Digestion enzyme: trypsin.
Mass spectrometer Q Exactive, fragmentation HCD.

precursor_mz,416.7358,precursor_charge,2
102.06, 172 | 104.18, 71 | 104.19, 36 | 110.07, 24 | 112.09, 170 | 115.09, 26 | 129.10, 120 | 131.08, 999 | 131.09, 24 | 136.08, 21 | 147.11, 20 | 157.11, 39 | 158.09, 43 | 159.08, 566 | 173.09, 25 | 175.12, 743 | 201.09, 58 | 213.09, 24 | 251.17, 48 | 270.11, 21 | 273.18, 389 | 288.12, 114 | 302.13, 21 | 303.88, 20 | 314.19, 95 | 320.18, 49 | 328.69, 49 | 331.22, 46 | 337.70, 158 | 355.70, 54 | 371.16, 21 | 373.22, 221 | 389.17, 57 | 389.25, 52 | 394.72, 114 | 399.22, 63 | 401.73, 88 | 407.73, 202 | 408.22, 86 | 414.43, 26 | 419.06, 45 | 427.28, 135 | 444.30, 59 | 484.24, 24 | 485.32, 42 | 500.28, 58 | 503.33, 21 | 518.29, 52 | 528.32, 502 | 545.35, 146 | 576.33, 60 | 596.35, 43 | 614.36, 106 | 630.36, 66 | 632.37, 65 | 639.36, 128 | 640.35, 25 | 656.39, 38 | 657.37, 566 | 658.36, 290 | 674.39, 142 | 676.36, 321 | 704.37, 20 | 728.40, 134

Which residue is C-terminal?
R = arginine.

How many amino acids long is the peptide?
It contains 7 residues.

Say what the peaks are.
y1 +R (175.12), y2 +R (331.22), y3 +L (444.30), y4 +T (545.35), y4^2+ (273.18), y5 +E (674.39), y5^2+ (337.70), y6^2+ +A (373.22), b2 +SA (159.08), b3 +E (288.12), b4 +T (389.17), b6 +LR (658.36), y1-H2O (157.11), y1-NH3 (158.09), y2-NH3 (314.19), y3-NH3 (427.28), y4-NH3 (528.32), y5-H2O (656.39), y5-NH3 (657.37), y5-H2O^2+ (328.69), y6-NH3 (728.40), b3-H2O (270.11), b4-H2O (371.16), b5-H2O (484.24), b6-H2O (640.35), a2 (131.08), a6 (630.36), prec-H2O^2+ (407.73), prec-NH3^2+ (408.22), internal AE-CO (173.09), internal AE (201.09), internal AET (302.13), internal ETLR (500.28), immonium E (102.06), immonium R-NH3 (112.09)

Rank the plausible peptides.
SAETLRR - firm, 99%